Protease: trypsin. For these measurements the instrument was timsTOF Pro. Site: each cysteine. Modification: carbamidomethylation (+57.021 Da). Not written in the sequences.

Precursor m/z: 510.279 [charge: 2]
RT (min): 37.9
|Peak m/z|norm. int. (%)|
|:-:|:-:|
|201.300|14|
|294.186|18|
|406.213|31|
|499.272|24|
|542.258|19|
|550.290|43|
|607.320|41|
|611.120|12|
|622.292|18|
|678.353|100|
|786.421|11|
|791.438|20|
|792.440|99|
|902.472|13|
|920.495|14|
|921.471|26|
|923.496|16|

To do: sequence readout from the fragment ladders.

Given a precursor m/z of 510.279 and a charge of 2+, the neutral mass equals 1018.543 Da.

y ladder, read from the C-terminal end, beginning with water plus a proton (19.018):
y2 294.186: +275.168 = a gap (could be F + K, in either order)
y4 550.290: +256.104 = tentatively Q + Q
y5 607.320: +57.030 = G
y6 678.353: +71.033 = A
y7 791.438: +113.085 = L/I
y8 920.495: +129.057 = E
Intact peptide (MH+) less the final y ion: 99.06 = V

Reading, N- to C-terminus: VELAG<gap 256.104><gap 275.168> (unresolved stretches are given as masses). Read L as L or I.

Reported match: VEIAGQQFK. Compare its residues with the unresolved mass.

The gap of 256.104 is QQ, calculated 256.117.
The gap of 275.168 is FK, calculated 275.163.
The whole peptide comes to 1018.545 Da, against 1018.543 measured.

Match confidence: 99%
Fragment ions: 678.353 is y6; 550.290 is y4; 607.320 is y5; 791.438 is y7; 294.186 is y2; 920.495 is y8; 902.472 is y8-H2O